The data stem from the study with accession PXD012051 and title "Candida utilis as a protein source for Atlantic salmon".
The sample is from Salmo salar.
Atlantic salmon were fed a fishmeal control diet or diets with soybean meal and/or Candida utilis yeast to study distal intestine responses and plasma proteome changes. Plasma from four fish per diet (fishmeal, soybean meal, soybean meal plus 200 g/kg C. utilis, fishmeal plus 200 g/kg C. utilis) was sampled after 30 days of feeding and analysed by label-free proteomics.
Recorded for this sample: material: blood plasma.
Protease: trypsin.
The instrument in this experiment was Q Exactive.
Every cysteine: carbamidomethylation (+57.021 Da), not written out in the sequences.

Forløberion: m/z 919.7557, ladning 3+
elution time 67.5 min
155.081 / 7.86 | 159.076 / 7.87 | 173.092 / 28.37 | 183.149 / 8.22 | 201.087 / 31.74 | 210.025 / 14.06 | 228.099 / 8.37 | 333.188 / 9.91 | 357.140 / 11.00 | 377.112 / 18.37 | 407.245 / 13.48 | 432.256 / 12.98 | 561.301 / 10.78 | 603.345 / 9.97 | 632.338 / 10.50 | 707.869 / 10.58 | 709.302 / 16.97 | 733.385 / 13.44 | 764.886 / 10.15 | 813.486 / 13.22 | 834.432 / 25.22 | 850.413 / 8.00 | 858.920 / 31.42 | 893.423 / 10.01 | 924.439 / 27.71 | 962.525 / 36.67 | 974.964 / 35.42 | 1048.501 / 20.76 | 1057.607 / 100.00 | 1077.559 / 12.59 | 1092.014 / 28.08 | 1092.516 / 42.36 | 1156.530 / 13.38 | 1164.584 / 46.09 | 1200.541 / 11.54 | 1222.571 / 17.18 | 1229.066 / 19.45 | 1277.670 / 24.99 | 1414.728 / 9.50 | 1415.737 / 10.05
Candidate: AETGSESFTMGMNHLSDKTTAEVTGR [0.99]
Modified residues: none | Elemental formula: C112H181N33O44S2 | Monoisotopic mass: 2756.2382 Da | Share of listed intensity explained: 65% | Protein: Cystein proteinase inhibitor protein salarin (salarin, Q70SU8)
Fragment matches:
155.081 / 7.86 = ? | 159.076 / 7.87 = int. TG | 173.092 / 28.37 = a(2) | 183.149 / 8.22 = ? | 201.087 / 31.74 = b(2) | 210.025 / 14.06 = ? | 228.099 / 8.37 = ? | 333.188 / 9.91 = y(3) | 357.140 / 11.00 = ? | 377.112 / 18.37 = ? | 407.245 / 13.48 = ? | 432.256 / 12.98 = y(4) | 561.301 / 10.78 = y(5) | 603.345 / 9.97 = ? | 632.338 / 10.50 = y(6) | 707.869 / 10.58 = y(13)²⁺ | 709.302 / 16.97 = ? | 733.385 / 13.44 = y(7) | 764.886 / 10.15 = y(14)²⁺ | 813.486 / 13.22 = ? | 834.432 / 25.22 = y(8) | 850.413 / 8.00 = y(16)-NH3²⁺ | 858.920 / 31.42 = y(16)²⁺ | 893.423 / 10.01 = ? | 924.439 / 27.71 = y(17)²⁺ | 962.525 / 36.67 = y(9) | 974.964 / 35.42 = y(18)²⁺ | 1048.501 / 20.76 = y(19)²⁺ | 1057.607 / 100.00 = ? | 1077.559 / 12.59 = y(10) | 1092.014 / 28.08 = y(20)²⁺ | 1092.516 / 42.36 = y(20)²⁺ 13C | 1156.530 / 13.38 = y(21)²⁺ | 1164.584 / 46.09 = y(11) | 1200.541 / 11.54 = ? | 1222.571 / 17.18 = ? | 1229.066 / 19.45 = ? | 1277.670 / 24.99 = y(12) | 1414.728 / 9.50 = y(13) | 1415.737 / 10.05 = y(13) 13C